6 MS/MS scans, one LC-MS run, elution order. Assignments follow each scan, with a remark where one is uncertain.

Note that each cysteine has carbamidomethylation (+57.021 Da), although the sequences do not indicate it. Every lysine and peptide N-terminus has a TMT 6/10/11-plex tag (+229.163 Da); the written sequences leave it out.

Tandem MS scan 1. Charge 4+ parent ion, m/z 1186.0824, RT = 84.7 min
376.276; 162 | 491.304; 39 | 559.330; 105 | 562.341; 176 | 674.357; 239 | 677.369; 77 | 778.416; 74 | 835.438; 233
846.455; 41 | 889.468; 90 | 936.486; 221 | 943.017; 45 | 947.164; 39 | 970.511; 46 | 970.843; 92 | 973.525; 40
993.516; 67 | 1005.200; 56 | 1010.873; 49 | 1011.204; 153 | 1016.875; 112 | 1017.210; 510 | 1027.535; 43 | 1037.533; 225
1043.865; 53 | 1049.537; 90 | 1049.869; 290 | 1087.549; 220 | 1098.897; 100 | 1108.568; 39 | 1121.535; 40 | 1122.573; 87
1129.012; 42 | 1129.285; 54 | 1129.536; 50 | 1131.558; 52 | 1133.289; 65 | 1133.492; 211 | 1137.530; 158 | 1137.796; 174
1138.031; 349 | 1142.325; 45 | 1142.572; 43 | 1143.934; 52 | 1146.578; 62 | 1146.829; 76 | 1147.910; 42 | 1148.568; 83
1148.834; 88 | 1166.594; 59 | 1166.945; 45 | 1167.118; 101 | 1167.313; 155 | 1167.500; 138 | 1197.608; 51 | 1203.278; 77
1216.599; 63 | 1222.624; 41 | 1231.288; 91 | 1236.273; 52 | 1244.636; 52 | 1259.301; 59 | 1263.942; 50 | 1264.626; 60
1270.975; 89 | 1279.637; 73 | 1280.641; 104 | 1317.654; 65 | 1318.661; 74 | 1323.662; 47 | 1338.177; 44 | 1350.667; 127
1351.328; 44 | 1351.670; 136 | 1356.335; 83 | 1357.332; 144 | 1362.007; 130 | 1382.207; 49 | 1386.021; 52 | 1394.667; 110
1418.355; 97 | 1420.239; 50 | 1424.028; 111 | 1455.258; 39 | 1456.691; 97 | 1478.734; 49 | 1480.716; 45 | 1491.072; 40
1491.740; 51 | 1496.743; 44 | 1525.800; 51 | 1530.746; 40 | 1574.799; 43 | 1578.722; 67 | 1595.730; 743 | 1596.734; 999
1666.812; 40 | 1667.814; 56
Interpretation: ITDDGQIDETYDPKKEEATAS(+79.97)TSGAANQTTGTDADK (possible) or ITDDGQIDETYDPKKEEATASTS(+79.97)GAANQTTGTDADK (unlikely) or ITDDGQIDETYDPKKEEAT(+79.97)ASTSGAANQTTGTDADK (unlikely) or ITDDGQIDETYDPKKEEATAST(+79.97)SGAANQTTGTDADK (unlikely)
What each peak is for the leading candidate: [(376.276, "y1"), (491.304, "y2"), (559.330, "b3"), (562.341, "y3"), (674.357, "b4"), (677.369, "y4"), (778.416, "y5"), (835.438, "y6"), (936.486, "y7"), (1037.533, "y8"), (1049.537, "y24^3"), (1049.869, "y24^3 M+1"), (1087.549, "b8"), (1148.568, "y9-NH3"), (1216.599, "b9"), (1279.637, "y10"), (1280.641, "y10 M+1"), (1350.667, "y11"), (1351.670, "y11 M+1"), (1478.734, "y13"), (1480.716, "b11"), (1595.730, "b12"), (1596.734, "b12 M+1"), (1666.812, "y15"), (1667.814, "y15 M+1")]

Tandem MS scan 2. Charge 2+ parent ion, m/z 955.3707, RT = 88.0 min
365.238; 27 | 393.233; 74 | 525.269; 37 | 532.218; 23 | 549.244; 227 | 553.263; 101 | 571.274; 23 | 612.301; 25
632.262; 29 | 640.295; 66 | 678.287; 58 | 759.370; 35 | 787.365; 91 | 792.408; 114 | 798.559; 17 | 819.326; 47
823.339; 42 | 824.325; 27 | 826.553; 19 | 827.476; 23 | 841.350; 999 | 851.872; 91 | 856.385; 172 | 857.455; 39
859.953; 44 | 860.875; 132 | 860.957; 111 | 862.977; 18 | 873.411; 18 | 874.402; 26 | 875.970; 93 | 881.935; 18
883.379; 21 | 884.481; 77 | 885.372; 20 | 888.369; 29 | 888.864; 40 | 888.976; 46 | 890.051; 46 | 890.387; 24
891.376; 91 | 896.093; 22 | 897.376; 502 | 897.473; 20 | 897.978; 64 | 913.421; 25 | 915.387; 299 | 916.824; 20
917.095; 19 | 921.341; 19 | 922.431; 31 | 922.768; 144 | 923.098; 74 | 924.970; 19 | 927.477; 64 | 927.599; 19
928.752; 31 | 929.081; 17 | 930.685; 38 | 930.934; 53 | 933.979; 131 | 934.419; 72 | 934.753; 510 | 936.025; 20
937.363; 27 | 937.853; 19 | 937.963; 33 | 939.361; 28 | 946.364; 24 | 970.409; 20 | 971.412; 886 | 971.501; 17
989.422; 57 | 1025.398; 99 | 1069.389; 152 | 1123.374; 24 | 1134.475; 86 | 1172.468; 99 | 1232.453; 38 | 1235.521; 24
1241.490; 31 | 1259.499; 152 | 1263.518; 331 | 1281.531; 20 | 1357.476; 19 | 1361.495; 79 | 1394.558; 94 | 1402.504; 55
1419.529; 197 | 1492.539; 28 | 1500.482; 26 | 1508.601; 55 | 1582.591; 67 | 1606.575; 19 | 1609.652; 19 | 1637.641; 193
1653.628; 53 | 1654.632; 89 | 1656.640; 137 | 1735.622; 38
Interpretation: YCSFS(+79.97)DYEMNER (confident)
What each peak is: [(365.238, "a1"), (393.233, "b1"), (525.269, "a2"), (532.218, "y4-NH3"), (549.244, "y4"), (553.263, "b2"), (612.301, "a3"), (640.295, "b3"), (678.287, "y5"), (759.370, "a4"), (787.365, "b4"), (823.339, "y6-H2O"), (824.325, "y6-NH3"), (841.350, "y6"), (856.385, "b5-H3PO4"), (946.364, "p-H2O^2"), (971.412, "b6-H3PO4"), (1025.398, "y8-H3PO4"), (1069.389, "b6"), (1123.374, "y8"), (1134.475, "b7-H3PO4"), (1172.468, "y9-H3PO4"), (1232.453, "b7"), (1259.499, "y10-H3PO4"), (1263.518, "b8-H3PO4"), (1357.476, "y10"), (1361.495, "b8"), (1394.558, "b9-H3PO4"), (1419.529, "y11-H3PO4"), (1492.539, "b9"), (1500.482, "y11-NH3"), (1508.601, "b10-H3PO4"), (1606.575, "b10"), (1637.641, "b11-H3PO4"), (1735.622, "b11")]

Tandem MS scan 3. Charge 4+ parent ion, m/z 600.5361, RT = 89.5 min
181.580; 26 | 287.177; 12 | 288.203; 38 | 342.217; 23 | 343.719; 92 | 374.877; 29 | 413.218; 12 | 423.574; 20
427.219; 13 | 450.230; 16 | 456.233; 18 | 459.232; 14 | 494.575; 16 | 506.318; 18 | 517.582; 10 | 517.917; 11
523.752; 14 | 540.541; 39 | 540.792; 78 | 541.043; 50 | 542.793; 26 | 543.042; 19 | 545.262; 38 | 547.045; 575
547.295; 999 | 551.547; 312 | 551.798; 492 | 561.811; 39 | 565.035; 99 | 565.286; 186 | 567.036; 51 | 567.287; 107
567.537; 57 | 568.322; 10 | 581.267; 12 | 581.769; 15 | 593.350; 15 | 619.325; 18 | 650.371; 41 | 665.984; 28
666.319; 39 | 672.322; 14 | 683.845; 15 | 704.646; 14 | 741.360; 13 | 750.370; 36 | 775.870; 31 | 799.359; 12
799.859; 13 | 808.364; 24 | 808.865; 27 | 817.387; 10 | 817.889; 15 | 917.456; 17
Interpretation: LYSGTS(+79.97)DEDLRS(+79.97)LRELR (probable)
What each peak is: [(287.177, "y4^2"), (288.203, "y2"), (343.719, "y5^2"), (374.877, "y8^3"), (413.218, "y9^3"), (427.219, "y6^2"), (456.233, "y10^3"), (494.575, "y11^3"), (506.318, "b2"), (561.811, "y8^2"), (593.350, "b3"), (619.325, "y9^2"), (650.371, "b4"), (683.845, "y10^2"), (704.646, "b15^3"), (741.360, "y11^2"), (775.870, "y12-H3PO4^2"), (808.364, "b12-H3PO4^2"), (808.865, "b12-H3PO4^2 M+1")]

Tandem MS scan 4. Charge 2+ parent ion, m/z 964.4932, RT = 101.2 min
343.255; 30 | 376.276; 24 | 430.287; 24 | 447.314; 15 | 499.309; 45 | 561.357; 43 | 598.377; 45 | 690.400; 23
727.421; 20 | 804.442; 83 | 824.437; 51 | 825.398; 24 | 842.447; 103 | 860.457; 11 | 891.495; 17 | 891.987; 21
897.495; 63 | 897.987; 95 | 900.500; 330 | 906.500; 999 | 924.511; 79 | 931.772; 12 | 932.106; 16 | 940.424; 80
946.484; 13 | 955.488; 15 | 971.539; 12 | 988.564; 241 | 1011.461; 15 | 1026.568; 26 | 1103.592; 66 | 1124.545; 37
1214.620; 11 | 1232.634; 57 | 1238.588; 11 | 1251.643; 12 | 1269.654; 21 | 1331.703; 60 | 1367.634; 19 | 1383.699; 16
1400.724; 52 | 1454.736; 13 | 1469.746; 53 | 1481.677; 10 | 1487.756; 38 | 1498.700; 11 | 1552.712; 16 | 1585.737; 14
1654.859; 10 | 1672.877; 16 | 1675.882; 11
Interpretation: LSS(+79.97)VEDAINENAK (confident)
What each peak is: [(343.255, "b1"), (376.276, "y1"), (430.287, "b2"), (447.314, "y2"), (499.309, "b3-H3PO4"), (561.357, "y3"), (598.377, "b4-H3PO4"), (690.400, "y4"), (727.421, "b5-H3PO4"), (804.442, "y5"), (825.398, "b5"), (842.447, "b6-H3PO4"), (900.500, "y6-NH3"), (940.424, "b6"), (955.488, "p-H2O^2"), (971.539, "y7-NH3"), (988.564, "y7"), (1011.461, "b7"), (1026.568, "b8-H3PO4"), (1103.592, "y8"), (1124.545, "b8"), (1214.620, "y9-H2O"), (1232.634, "y9"), (1238.588, "b9"), (1269.654, "b10-H3PO4"), (1331.703, "y10"), (1367.634, "b10"), (1383.699, "b11-H3PO4"), (1400.724, "y11-H3PO4"), (1454.736, "b12-H3PO4"), (1481.677, "b11"), (1487.756, "y12-H3PO4"), (1498.700, "y11"), (1552.712, "b12"), (1585.737, "y12")]

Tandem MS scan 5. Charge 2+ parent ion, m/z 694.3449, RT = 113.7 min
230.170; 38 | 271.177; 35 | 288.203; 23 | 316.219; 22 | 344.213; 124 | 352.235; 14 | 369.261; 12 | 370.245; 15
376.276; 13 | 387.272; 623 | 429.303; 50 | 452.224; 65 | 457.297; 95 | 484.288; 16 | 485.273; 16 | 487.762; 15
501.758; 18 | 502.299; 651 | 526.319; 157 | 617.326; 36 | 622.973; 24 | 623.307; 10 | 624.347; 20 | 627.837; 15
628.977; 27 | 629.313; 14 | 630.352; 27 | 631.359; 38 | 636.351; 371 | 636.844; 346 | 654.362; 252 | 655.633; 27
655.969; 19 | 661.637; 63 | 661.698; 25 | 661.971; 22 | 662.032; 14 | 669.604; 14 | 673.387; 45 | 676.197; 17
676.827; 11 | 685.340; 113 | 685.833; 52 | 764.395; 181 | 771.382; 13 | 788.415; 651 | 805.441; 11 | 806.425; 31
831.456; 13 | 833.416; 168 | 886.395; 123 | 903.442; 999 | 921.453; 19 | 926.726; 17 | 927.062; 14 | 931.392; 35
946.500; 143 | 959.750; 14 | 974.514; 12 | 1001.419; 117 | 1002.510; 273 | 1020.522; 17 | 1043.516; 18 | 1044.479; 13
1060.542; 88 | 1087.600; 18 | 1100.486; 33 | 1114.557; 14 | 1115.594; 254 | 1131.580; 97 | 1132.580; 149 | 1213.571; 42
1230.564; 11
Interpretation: NIS(+79.97)FDDVLR (confident)
What each peak is: [(230.170, "cleaved tag"), (271.177, "y2-NH3"), (288.203, "y2"), (316.219, "a1"), (344.213, "b1"), (369.261, "y3-H2O"), (370.245, "y3-NH3"), (387.272, "y3"), (429.303, "a2"), (457.297, "b2"), (484.288, "y4-H2O"), (485.273, "y4-NH3"), (502.299, "y4"), (526.319, "b3-H3PO4"), (617.326, "y5"), (673.387, "b4-H3PO4"), (685.340, "p-H2O^2"), (685.833, "p-NH3^2"), (764.395, "y6"), (788.415, "b5-H3PO4"), (833.416, "y7-H3PO4"), (886.395, "b5"), (903.442, "b6-H3PO4"), (931.392, "y7"), (946.500, "y8-H3PO4"), (1001.419, "b6"), (1002.510, "b7-H3PO4"), (1044.479, "y8"), (1100.486, "b7"), (1115.594, "b8-H3PO4"), (1213.571, "b8")]

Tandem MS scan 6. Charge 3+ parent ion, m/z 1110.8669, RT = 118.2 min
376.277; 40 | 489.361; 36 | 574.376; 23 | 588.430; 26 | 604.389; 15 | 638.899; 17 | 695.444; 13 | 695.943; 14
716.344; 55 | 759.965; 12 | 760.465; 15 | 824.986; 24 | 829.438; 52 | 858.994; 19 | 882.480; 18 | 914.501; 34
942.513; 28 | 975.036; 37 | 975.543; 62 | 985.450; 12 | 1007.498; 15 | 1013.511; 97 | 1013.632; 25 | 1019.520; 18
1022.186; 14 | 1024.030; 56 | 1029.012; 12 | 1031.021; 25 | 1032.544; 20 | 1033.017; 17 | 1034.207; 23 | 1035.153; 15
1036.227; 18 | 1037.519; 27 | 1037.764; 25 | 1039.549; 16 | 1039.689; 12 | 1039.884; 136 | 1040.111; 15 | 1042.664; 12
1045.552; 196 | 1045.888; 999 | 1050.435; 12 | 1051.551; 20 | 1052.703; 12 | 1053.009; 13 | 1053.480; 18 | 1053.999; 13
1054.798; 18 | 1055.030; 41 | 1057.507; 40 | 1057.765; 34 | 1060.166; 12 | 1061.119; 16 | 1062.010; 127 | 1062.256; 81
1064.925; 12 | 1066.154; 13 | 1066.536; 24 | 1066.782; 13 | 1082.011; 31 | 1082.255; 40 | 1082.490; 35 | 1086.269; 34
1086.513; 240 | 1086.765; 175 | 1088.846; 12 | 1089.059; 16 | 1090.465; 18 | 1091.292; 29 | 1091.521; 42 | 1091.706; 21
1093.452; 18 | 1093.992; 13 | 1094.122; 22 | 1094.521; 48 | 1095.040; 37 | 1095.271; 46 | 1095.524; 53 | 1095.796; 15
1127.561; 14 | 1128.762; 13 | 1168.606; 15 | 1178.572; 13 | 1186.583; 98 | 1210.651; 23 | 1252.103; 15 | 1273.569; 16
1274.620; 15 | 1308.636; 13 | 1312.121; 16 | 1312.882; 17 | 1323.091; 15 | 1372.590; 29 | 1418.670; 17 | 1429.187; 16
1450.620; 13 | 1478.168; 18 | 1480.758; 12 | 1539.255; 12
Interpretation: EQNDILEDYS(+79.97)S(+79.97)EEIEKSDVIK (probable)
What each peak is: [(376.277, "y1"), (489.361, "y2"), (574.376, "y6^2"), (588.430, "y3"), (638.899, "y7^2"), (695.444, "y8^2"), (695.943, "y8^2 M+1"), (716.344, "b4"), (759.965, "y9^2"), (760.465, "y9^2 M+1"), (858.994, "y11-H3PO4^2"), (942.513, "b6"), (1024.030, "y13-H3PO4^2"), (1186.583, "b8"), (1418.670, "b10-H3PO4"), (1429.187, "b20-H3PO4^2"), (1478.168, "b20^2")]

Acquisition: The sample is from Plasmodium falciparum 3D7. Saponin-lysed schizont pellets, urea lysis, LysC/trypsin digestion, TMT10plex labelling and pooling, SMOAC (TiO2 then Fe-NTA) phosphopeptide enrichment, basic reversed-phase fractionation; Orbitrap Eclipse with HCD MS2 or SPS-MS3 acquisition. Recorded for this sample: strain: 3D7 DiCre PP7-HA:loxP; material: schizonts (saponin-lysed parasite pellet); medium: RPMI 1640 with Albumax II in human erythrocytes; extract: SMOAC phosphopeptide enrichment, basic reversed-phase fractionation; tmt channels: vehicle (DMSO) vs rapamycin-induced PP7 disruption, 5 each; fraction: fraction 4. Digestion: trypsin. Which instrument and fragmentation? Orbitrap Eclipse and CID.